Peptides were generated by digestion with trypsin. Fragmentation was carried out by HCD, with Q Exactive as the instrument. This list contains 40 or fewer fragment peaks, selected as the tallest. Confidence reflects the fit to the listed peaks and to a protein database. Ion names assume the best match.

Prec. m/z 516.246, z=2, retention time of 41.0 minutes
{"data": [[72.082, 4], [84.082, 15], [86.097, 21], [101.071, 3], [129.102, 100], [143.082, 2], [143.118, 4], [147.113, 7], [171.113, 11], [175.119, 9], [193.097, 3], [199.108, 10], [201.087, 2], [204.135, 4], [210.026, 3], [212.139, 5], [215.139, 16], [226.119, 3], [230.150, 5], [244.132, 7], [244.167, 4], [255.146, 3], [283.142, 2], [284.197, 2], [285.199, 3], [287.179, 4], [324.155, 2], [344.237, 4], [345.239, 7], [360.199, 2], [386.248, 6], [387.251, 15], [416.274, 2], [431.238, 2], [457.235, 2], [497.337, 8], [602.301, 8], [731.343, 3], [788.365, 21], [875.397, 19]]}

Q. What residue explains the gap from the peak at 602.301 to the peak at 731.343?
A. Difference 129.042, in line with glutamate (E) (residue mass 129.043).

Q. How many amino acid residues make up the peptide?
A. 10 amino acid residues.

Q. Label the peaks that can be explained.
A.
m/z 175.119: y1+ +R
m/z 360.199: y3+ +GQ
m/z 431.238: y4+ +A
m/z 602.301: y6+ +GN
m/z 731.343: y7+ +E
m/z 788.365: y8+ +G
m/z 875.397: y9+ +S
m/z 244.132: b2+ +(+57.02)-VS
m/z 226.119: b2-H2O+
m/z 283.142: b3-H2O+
m/z 129.102: a1+
m/z 72.082: imm. V
m/z 101.071: imm. Q

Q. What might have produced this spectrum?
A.
#1 (+57.02)-VSGEGNAGQR 85%

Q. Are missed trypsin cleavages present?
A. None were missed.

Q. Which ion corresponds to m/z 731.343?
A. It is y7+ at m/z 731.343: the last 7 residues (EGNAGQR), charge 1+.

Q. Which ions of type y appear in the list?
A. y1, y3, y4, y6, y7, y8 and y9.

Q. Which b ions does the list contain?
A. b2.